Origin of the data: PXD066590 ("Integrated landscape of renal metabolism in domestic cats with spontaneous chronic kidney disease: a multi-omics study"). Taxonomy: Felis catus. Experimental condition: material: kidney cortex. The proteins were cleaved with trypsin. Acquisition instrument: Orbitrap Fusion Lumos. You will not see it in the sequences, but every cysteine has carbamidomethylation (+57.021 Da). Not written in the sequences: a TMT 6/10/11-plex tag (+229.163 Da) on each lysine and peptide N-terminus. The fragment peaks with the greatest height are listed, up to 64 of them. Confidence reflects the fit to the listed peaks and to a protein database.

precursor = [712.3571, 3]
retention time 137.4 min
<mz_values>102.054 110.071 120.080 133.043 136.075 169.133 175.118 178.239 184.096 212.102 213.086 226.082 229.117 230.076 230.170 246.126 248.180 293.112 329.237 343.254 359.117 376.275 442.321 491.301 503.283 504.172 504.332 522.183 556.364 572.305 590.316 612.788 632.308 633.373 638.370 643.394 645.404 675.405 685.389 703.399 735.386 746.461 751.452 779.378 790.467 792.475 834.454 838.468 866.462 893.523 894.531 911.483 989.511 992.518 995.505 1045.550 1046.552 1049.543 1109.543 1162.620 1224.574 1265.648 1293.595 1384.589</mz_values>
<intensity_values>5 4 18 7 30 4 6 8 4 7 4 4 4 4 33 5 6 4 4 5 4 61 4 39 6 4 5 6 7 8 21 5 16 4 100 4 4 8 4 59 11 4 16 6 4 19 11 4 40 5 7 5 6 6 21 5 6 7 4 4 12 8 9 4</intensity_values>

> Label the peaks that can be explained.
102.054 is imm. E | 120.080 is imm. F | 133.043 is imm. C(cam) | 136.075 is imm. Y | 230.076 is internal ND | 230.170 is intact tag | 293.112 is internal YE | 343.254 is b1+ | 359.117 is internal END | 376.275 is y1+ | 491.301 is y2+ | 503.283 is b2+ | 522.183 is internal YEND | 572.305 is b3-H2O+ | 590.316 is b3+ | 638.370 is y3+ | 675.405 is a4+ | 685.389 is b4-H2O+ | 703.399 is b4+ | 751.452 is y4+ | 838.468 is a5+ | 866.462 is b5+ | 911.483 is y5+ | 995.505 is b6+ | 1109.543 is b7+ | 1224.574 is b8+

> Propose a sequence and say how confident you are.
LCSLYENDCIFDK - 99%

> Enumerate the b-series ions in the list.
b1, b2, b3, b4, b5, b6, b7 and b8.

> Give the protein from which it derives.
Serine/threonine-protein phosphatase 2A 55 kDa regulatory subunit B (PPP2R2B, A0ABI7YX23), residues 542 to 554 (not unique: other genes encoding it, 2).